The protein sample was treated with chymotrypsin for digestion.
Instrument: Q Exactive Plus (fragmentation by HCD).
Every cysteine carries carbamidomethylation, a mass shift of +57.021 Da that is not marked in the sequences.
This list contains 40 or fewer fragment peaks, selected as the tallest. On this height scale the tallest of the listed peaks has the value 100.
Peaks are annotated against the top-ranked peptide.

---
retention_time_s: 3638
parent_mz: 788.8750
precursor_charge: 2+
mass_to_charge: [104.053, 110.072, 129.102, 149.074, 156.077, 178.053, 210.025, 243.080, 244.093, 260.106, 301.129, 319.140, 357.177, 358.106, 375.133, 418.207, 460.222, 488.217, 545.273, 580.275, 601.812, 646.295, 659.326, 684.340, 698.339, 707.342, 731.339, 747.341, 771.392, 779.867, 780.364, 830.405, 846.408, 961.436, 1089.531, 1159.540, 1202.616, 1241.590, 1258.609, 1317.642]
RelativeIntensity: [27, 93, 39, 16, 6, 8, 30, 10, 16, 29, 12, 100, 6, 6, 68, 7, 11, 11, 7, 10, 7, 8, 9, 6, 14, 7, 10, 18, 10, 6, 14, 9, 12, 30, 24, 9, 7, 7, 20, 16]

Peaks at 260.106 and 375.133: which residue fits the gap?
Delta = 115.027; match: aspartate (D) (residue mass 115.027).

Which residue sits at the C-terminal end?
Tyrosine, symbol Y.

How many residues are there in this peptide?
13 residues in total.

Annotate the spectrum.
y2 +HY 319.140 | y3 +V 418.207 | y5 +NN 646.295 | y6 +T 747.341 | y7 +V 846.408 | y8 +D 961.436 | y9 +K 1089.531 | y9^2 545.273 | y10 +L 1202.616 | y10^2 601.812 | y11 +D 1317.642 | y11^2 659.326 | b2 +MQ 260.106 | b3 +D 375.133 | b4 +L 488.217 | b6 +KD 731.339 | b7 +V 830.405 | b10 +TNN 1159.540 | b10^2 580.275 | b11 +V 1258.609 | b12^2 +H 698.339 | y2-H2O 301.129 | b2-NH3 243.080 | b3-NH3 358.106 | b11-NH3 1241.590 | a4 460.222 | parent-H2O^2 779.867 | parent-NH3^2 780.364 | int(QD) 244.093 | int(QDL) 357.177 | imm M 104.053 | imm H 110.072

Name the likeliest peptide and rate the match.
{"MQDLKDVTNNVHY": "confident"}

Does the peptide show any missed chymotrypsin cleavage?
1; cleavage was missed after L4.

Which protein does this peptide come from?
Septin-7 (SEPTIN7, Q16181), residues 294 to 306.

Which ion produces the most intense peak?
The signal at m/z 319.140 corresponds to y2, namely the last 2 residues (HY), charge 1+.